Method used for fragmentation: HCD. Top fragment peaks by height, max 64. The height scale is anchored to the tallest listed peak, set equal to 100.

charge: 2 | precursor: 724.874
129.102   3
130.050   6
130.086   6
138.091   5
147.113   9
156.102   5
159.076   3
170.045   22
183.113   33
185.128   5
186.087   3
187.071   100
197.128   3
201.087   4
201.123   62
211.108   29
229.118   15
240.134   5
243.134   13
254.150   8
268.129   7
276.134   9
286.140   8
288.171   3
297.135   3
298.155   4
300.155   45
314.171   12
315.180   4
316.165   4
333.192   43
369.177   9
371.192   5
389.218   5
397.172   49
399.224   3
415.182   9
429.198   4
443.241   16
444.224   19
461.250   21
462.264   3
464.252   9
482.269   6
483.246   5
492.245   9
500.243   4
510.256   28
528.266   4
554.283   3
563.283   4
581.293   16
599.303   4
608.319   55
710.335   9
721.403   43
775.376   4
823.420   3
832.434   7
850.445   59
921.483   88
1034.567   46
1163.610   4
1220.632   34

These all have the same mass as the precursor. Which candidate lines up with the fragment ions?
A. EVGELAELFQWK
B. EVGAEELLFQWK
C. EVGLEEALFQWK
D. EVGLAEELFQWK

A; EVGELAELFQWK. Compare the matched b and y ions: 15 for A, 10 for B, 12 for C and 12 for D.

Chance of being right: 0.99
Annotation: 129.102 [y1-18] | 130.086 [y1-17] | 147.113 [y1] | 159.076 [internal-GE-28] | 185.128 [internal-LA] | 187.071 [internal-GE] | 201.087 [internal-AE] | 201.123 [a2] | 211.108 [b2-18] | 229.118 [b2] | 243.134 [internal-EL] | 268.129 [b3-18] | 276.134 [internal-FQ] | 286.140 [b3] | 300.155 [internal-GEL] | 314.171 [internal-ELA] | 315.180 [y2-18] | 316.165 [y2-17] | 333.192 [y2] | 371.192 [internal-GELA] | 389.218 [internal-LFQ] | 397.172 [b4-18] | 399.224 [internal-VGEL] | 415.182 [b4] | 443.241 [y3-18] | 444.224 [y3-17] | 461.250 [y3] | 510.256 [b5-18] | 528.266 [b5] | 581.293 [b6-18] | 599.303 [b6] | 608.319 [y4] | 710.335 [b7-18] | 721.403 [y5] | 823.420 [b8-18] | 832.434 [y6-18] | 850.445 [y6] | 921.483 [y7] | 1034.567 [y8] | 1163.610 [y9] | 1220.632 [y10]